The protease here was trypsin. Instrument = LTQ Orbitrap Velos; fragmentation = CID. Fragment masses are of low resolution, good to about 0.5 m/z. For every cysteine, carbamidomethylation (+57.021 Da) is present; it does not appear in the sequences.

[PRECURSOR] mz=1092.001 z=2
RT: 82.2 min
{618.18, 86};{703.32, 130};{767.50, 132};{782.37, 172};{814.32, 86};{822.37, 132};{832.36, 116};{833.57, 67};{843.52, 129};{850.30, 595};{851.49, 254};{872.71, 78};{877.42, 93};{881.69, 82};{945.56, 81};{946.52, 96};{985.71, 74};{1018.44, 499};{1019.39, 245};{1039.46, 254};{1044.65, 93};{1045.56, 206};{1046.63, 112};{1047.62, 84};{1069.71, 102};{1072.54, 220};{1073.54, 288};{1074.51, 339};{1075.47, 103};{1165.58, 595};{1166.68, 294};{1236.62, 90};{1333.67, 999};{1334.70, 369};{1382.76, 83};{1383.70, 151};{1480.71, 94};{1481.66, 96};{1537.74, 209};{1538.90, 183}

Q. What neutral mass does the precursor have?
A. By the relation M = (m/z − 1.00728) × 2, M is 2181.987 Da.

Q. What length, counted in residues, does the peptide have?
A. The peptide is 19 residues long.

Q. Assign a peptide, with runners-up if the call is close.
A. YEESHGFPAPPQSFFSEVK
Est. probability: 99%

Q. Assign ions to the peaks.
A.
618.18,a5
703.32,b6
822.37,a7
832.36,b7-18
843.52,y7
850.30,b7
851.49,b7 isotope
872.71,y16-18^2+
881.69,y16^2+
1018.44,b9
1019.39,b9 isotope
1165.58,y10
1166.68,y10 isotope
1236.62,y11
1333.67,y12
1334.70,y12 isotope
1480.71,y13
1481.66,y13 isotope
1537.74,y14
1538.90,y14 isotope